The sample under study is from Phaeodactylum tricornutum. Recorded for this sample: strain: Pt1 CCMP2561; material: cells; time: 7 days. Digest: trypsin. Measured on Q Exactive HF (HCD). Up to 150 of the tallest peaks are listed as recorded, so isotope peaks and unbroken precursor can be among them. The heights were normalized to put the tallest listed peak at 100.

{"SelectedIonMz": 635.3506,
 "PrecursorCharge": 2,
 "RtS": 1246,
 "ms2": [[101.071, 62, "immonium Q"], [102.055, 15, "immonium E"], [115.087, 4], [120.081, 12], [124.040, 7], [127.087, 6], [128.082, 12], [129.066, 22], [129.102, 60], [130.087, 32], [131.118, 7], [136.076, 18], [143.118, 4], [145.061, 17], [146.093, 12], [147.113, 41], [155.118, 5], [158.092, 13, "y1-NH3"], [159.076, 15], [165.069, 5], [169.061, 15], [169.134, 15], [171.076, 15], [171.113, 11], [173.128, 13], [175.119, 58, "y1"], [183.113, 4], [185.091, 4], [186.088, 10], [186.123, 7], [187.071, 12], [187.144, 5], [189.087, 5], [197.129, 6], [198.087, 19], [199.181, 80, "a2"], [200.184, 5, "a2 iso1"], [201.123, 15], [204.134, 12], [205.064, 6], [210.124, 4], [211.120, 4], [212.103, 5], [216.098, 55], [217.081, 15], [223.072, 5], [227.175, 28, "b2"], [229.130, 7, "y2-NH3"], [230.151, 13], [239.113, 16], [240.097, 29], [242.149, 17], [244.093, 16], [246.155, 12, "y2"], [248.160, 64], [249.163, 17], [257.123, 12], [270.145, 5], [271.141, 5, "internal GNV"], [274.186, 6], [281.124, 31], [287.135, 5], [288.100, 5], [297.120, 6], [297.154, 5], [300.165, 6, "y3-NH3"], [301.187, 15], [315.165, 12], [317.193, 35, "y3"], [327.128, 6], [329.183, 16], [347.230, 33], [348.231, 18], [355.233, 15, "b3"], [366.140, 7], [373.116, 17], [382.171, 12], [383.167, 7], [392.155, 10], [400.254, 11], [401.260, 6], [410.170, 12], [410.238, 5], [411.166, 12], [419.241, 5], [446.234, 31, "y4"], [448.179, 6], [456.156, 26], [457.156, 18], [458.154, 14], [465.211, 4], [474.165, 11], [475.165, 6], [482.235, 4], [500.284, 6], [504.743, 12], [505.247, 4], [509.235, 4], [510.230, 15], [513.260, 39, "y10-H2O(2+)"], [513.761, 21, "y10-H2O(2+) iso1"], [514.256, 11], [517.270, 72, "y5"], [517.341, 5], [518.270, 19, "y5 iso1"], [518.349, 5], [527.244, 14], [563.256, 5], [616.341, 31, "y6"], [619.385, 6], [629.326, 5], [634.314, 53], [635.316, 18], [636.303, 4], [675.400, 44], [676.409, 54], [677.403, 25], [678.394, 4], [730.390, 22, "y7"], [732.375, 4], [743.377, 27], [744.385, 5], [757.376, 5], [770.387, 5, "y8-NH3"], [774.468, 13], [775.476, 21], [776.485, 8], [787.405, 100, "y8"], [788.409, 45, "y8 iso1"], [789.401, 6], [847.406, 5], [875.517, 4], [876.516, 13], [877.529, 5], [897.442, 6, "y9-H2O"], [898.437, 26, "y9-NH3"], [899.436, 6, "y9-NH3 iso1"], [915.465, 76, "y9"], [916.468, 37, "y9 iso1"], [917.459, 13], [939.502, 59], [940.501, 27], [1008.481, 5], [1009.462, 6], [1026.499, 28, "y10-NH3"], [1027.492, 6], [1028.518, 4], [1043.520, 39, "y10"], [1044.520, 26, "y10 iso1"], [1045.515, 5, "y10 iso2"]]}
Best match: LLQQGNVAEAAR (very high)
PTMs: none; Theoretical neutral mass: 1268.6837 Da; Share of listed intensity explained: 38%; Measured neutral mass: 1268.687 Da; Stretches of unproven order: none